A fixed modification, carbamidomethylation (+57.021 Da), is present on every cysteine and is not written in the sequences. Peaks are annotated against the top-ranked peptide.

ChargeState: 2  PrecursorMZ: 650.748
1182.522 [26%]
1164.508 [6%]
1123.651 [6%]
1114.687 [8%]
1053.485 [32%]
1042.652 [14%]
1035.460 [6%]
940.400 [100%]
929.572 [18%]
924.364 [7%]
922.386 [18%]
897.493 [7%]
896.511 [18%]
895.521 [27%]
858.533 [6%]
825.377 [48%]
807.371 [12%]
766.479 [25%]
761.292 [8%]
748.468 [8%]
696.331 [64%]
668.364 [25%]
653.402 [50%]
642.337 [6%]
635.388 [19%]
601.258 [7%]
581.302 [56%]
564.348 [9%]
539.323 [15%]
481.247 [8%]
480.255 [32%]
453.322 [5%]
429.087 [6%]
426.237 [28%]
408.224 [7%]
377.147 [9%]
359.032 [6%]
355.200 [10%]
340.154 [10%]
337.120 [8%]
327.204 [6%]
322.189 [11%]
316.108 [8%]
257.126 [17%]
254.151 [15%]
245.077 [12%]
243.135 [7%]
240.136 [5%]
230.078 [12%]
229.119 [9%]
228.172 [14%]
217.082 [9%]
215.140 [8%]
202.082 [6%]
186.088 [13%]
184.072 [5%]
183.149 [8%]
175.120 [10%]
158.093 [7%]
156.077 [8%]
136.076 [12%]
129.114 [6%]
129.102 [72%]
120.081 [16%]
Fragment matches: 156.077: y1 +H, 316.108: y2 +C, 601.258: y4 +WV, 761.292: y5 +C, 924.364: y6 +Y, 230.078: b2 +ND, 377.147: b3 +F, 202.082: a2, 120.081: immonium F, 136.076: immonium Y
Best hit: NDFYCWVCH
Certainty: 0.85
Lower-ranked matches: none found
Intensity explained: 9%
Bond coverage: 6 of 8
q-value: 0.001
Protein match: MYND-type zinc finger-containing chromatin reader ZMYND8 (ZMYND8, Q9ULU4)
Residues: 87-95
Species: Homo sapiens
Observed mass: 1299.481 Da
Termini: one end was not made by the enzyme
Residues whose order the peaks leave open: N1-D2, W6-V7

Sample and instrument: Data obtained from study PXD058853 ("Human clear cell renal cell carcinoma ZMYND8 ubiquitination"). The sample was sourced from Homo sapiens. Experimental condition: strain: HEK293T; material: cell lysate immunoprecipitate; genotype: overexpression of tagged ZMYND8, ubiquitin and SPOP. The protein sample was treated with trypsin for digestion. For these measurements the instrument was LTQ Orbitrap Elite. The peak lists were processed by MaxQuant, which moves fragments of known charge to their 1+ m/z.